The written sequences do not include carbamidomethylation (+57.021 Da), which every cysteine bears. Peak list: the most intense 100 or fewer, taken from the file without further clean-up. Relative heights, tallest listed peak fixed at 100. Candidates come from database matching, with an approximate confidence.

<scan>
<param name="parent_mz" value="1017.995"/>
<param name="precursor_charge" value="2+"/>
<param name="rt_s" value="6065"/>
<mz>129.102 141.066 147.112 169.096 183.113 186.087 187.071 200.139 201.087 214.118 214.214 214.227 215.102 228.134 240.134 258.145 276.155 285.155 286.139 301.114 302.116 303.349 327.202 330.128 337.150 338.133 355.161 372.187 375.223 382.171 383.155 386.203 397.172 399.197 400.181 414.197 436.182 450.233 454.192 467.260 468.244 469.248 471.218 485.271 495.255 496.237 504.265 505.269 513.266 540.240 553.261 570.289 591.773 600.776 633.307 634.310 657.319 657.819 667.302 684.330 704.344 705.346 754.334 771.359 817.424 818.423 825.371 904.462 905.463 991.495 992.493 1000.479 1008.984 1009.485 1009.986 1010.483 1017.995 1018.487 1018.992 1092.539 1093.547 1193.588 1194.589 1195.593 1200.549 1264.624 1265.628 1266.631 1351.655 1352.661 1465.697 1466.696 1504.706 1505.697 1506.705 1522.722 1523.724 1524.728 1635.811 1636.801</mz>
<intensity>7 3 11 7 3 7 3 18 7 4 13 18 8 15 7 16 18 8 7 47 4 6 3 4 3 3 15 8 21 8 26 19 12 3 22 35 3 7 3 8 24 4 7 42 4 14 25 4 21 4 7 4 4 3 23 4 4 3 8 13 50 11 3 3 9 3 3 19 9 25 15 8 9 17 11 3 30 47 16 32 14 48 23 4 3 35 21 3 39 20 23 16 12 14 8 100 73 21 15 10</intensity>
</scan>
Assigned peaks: 129.102 = y(1)-H2O, 147.112 = y(1), 186.087 = AN internal, 187.071 = N(deam)A internal, 200.139 = NI-CO internal, 201.087 = AE internal, 215.102 = b(2), 228.134 = NI internal, 258.145 = a(3), 276.155 = y(2), 285.155 = NIG internal, 286.139 = b(3), 301.114 = N(deam)AN internal, 302.116 = N(deam)AN internal iso1, 330.128 = AEE internal, 372.187 = a(4), 375.223 = y(3), 382.171 = b(4)-H2O, 383.155 = b(4)-NH3, 399.197 = NIGN internal, 400.181 = b(4), 414.197 = N(deam)ANI internal, 485.271 = a(5), 495.255 = b(5)-H2O, 496.237 = b(5)-NH3, 504.265 = y(4), 505.269 = y(4) iso1, 513.266 = b(5), 553.261 = b(6)-NH3, 570.289 = b(6), 633.307 = y(5), 634.310 = y(5) iso1, 667.302 = b(7)-NH3, 684.330 = b(7), 704.344 = y(6), 705.346 = y(6) iso1, 754.334 = b(8)-NH3, 771.359 = b(8), 817.424 = y(7), 818.423 = y(7) iso1, 825.371 = b(9)-NH3, 904.462 = y(8), 905.463 = y(8) iso1, 991.495 = y(9), 992.493 = y(9) iso1, 1008.984 = parent-H2O^2, 1009.485 = parent-NH3^2, 1009.986 = parent-NH3^2 iso1, 1010.483 = parent-NH3^2 iso2, 1017.995 = parent^2, 1092.539 = y(10), 1093.547 = y(10) iso1, 1193.588 = y(11), 1194.589 = y(11) iso1, 1195.593 = y(11) iso2, 1200.549 = b(13)-H2O, 1264.624 = y(12), 1265.628 = y(12) iso1, 1266.631 = y(12) iso2, 1351.655 = y(13), 1352.661 = y(13) iso1, 1465.697 = y(14), 1466.696 = y(14) iso1, 1504.706 = y(15)-H2O, 1505.697 = y(15)-NH3, 1506.705 = y(15)-NH3 iso1, 1522.722 = y(15), 1523.724 = y(15) iso1, 1524.728 = y(15) iso2, 1635.811 = y(16), 1636.801 = y(16) iso1
What it could be: {"VN(deam)ANIGNSATTSSIAEEVEK": "secure, 98%"}
Modifications: deamidation on N2; Molecular formula: C83H139N23O36; Calculated monoisotopic mass: 2033.9753 Da; Share of listed intensity explained: 82%; Bond coverage: 18 of 19; Precursor neutral mass: 2033.975 Da; Order not fixed by the main ion series: V1-N2

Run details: Experimental condition: organism: microbial mat metagenome (Epsilon- and Gammaproteobacteria); material: filamentous microbial biofilm; setting: shallow-water marine gas vent, about 3 m depth; extract: total protein, Laemmli buffer and urea, in-gel trypsin digest; method: label-free nanoLC-MS/MS, C18, Q Exactive HF, data-dependent acquisition. The protease used was trypsin.